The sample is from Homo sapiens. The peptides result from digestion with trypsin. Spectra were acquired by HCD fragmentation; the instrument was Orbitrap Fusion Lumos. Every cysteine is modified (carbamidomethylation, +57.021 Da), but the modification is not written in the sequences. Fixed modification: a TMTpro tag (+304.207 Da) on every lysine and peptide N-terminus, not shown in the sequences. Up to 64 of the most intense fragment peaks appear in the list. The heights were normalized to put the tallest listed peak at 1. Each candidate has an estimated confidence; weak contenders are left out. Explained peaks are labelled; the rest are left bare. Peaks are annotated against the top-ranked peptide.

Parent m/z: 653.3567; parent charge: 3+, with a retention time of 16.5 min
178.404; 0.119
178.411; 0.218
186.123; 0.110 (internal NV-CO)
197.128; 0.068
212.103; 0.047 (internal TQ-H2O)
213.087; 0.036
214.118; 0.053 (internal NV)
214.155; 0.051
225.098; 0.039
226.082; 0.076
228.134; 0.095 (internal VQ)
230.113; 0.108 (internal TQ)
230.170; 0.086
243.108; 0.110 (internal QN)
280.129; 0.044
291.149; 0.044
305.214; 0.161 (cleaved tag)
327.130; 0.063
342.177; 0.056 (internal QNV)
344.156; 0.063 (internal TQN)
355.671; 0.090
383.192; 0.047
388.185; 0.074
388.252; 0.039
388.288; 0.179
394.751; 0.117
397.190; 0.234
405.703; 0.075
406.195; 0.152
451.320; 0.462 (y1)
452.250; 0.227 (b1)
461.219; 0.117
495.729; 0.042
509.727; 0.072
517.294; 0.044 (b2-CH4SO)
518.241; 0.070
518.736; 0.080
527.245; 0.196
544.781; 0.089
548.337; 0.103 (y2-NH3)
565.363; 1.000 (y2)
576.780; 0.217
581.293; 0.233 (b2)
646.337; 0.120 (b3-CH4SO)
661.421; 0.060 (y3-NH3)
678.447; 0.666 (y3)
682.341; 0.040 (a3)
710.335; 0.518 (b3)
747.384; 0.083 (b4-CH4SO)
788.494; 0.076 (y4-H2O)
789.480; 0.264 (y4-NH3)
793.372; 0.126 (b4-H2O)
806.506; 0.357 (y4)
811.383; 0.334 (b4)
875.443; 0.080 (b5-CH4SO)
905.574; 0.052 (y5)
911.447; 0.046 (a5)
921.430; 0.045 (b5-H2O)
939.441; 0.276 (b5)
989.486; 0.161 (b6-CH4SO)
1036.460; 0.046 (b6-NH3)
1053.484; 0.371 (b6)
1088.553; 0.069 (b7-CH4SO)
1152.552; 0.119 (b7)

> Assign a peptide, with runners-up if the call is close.
M[Oxidation]EETQNVQLNK - very high